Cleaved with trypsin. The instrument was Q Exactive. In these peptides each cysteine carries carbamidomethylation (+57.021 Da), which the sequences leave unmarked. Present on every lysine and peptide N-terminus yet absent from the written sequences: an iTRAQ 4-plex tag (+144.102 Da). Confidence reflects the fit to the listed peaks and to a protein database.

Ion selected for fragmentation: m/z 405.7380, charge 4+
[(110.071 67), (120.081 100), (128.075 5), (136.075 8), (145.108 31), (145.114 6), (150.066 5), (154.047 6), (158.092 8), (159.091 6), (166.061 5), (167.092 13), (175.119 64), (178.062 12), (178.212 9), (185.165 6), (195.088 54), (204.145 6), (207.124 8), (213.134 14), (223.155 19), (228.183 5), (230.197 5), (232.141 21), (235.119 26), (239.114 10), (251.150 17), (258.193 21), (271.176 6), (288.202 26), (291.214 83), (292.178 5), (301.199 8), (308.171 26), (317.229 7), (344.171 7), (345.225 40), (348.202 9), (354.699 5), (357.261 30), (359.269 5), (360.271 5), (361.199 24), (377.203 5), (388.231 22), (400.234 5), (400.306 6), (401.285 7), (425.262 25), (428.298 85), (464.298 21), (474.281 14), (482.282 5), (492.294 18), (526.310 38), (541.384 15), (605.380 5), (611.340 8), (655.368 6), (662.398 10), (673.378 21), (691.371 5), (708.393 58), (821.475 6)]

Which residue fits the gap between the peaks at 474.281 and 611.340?
Spacing 137.059 -> histidine (H), residue mass 137.059.

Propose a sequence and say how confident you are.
{"SLFLGHIPHIWR": 0.99}

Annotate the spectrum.
- 175.119: y1
- 361.199: y2
- 474.281: y3
- 611.340: y4
- 708.393: y5
- 354.699: y5^2+
- 821.475: y6
- 232.141: b1
- 345.225: b2
- 492.294: b3
- 605.380: b4
- 662.398: b5
- 400.234: b6^2+
- 158.092: y1-NH3
- 344.171: y2-NH3
- 691.371: y5-NH3
- 204.145: a1
- 317.229: a2
- 464.298: a3
- 167.092: GH-CO internal
- 195.088: GH internal
- 207.124: PH-CO internal
- 223.155: HI-CO internal
- 235.119: PH internal
- 251.150: HI internal
- 308.171: LGH internal
- 348.202: HIP internal
- 110.071: imm. H
- 120.081: imm. F
- 159.091: imm. W
- 145.108: tag ion

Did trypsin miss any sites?
It has none.

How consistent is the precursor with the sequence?
Theory gives m/z 405.7377; the error is then +0.7 ppm.

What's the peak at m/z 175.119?
m/z: 175.119 | Ion: y1 | Description: the last residue (R), charge 1+

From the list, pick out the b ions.
b1, b2, b3, b4, b5 and b6.